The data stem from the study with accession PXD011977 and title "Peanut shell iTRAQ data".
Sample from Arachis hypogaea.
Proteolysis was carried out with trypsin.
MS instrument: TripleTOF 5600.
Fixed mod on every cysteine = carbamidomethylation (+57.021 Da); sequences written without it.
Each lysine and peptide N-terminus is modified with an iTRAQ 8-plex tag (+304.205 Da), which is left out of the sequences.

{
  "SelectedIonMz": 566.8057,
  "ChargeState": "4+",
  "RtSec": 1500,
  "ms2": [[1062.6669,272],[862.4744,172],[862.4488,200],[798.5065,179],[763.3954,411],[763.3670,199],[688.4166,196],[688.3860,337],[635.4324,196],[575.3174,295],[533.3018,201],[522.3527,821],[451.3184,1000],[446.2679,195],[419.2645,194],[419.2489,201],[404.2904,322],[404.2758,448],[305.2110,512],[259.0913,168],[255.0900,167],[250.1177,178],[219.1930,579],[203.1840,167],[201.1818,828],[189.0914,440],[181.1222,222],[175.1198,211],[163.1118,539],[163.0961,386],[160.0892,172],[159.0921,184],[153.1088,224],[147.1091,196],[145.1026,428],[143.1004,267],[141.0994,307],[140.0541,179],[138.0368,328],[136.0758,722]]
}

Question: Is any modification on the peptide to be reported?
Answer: None to report.

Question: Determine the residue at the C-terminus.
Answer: K = lysine.

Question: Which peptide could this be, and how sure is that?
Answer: NNTEVVADDGFYLAK
Confidence: 99%

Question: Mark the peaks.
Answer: imm Y (136.0758), cleaved tag (305.2110), b_1 (419.2489), y_1 (451.3184), y_2 (522.3527), b_2 (533.3018), y_3 (635.4324), b_4 (763.3954), y_4 (798.5065), b_5 (862.4488)

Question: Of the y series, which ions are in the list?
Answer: y1, y2, y3 and y4.